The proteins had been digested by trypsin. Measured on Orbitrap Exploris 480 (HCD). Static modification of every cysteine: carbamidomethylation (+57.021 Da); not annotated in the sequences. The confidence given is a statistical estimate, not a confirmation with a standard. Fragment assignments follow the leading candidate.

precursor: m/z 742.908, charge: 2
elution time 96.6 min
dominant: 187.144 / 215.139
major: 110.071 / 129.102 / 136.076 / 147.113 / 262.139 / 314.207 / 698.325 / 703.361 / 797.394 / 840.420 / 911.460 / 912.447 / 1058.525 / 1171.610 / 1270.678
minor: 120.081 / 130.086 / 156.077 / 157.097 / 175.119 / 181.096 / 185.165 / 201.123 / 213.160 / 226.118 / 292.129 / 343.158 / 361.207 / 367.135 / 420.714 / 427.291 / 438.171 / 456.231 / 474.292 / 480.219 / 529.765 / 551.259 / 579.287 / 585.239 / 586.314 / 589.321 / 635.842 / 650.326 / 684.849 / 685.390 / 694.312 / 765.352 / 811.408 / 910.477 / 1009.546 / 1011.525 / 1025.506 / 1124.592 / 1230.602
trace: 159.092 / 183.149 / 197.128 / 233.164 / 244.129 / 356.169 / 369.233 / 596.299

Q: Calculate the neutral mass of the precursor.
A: The neutral mass is 1483.801 Da, from (m/z − 1.00728) × 2.

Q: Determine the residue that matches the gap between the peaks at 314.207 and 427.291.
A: The gap comes to 113.084. The residue that fits is leucine or isoleucine (L/I), residue mass 113.084.

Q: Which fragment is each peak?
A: 147.113 = y1 +K, 262.139 = y2 +D, 361.207 = y3 +V, 474.292 = y4 +L, 589.321 = y5 +D, 703.361 = y6 +N, 840.420 = y7 +H, 420.714 = y7(2+), 911.460 = y8 +A, 456.231 = y8(2+), 1058.525 = y9 +F, 529.765 = y9(2+), 1171.610 = y10 +L, 586.314 = y10(2+), 1270.678 = y11 +V, 635.842 = y11(2+), 215.139 = b2 +TI, 314.207 = b3 +V, 427.291 = b4 +L, 1011.525 = b9, 129.102 = y1-H2O, 130.086 = y1-NH3, 244.129 = y2-H2O, 197.128 = b2-H2O, 187.144 = a2, 185.165 = internal IV-CO, 213.160 = internal IV, 343.158 = internal NDL, 356.169 = internal FAH, 367.135 = internal HND, 438.171 = internal AHND, 480.219 = internal HNDL, 110.071 = imm H, 120.081 = imm F

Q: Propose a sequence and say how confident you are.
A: TIVLFAHNDLVDK
Estimated probability: 99%